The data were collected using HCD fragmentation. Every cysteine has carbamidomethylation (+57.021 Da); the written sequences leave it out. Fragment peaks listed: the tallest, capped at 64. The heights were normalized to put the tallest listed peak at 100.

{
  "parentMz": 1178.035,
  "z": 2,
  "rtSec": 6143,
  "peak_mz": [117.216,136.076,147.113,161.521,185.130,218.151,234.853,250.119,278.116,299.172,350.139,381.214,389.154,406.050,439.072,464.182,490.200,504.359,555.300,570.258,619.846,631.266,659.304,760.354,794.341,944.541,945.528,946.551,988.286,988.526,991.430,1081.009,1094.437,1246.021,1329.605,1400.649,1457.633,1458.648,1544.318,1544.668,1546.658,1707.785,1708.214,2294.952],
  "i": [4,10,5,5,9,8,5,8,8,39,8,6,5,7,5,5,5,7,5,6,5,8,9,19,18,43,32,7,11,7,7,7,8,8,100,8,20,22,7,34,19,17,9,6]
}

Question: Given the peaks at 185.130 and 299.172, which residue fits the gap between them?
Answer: Observed 114.042, residue mass 114.043, matched to asparagine (N).

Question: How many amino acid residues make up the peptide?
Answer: The peptide is 21 residues long.

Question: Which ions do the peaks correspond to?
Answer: 147.113 -> y1+, 218.151 -> y2+, 381.214 -> y3+, 659.304 -> y5+, 760.354 -> y6+, 1329.605 -> y11+, 1400.649 -> y12+, 185.130 -> b2+, 299.172 -> b3+, 631.266 -> b6-NH3+, 794.341 -> b7-NH3+, 250.119 -> NY-CO internal, 278.116 -> NY internal, 350.139 -> YGE internal, 464.182 -> NYGE internal, 570.258 -> PSEQQ internal, 136.076 -> imm Y

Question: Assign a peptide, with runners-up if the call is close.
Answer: LANYGEYSGAPSEQQTYDYAK
Assignment confidence: confident
Alternative assignments: none found

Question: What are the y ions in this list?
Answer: y1, y2, y3, y5, y6, y11 and y12.

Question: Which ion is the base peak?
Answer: The annotation at m/z 1329.605 is y11+, which stands for the last 11 residues (PSEQQTYDYAK), charge 1+.

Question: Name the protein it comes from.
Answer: ATP-citrate synthase (ACLY, P53396), residues 301 to 321.

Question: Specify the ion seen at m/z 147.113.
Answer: The peak at m/z 147.113 is y1+: the last residue (K), charge 1+.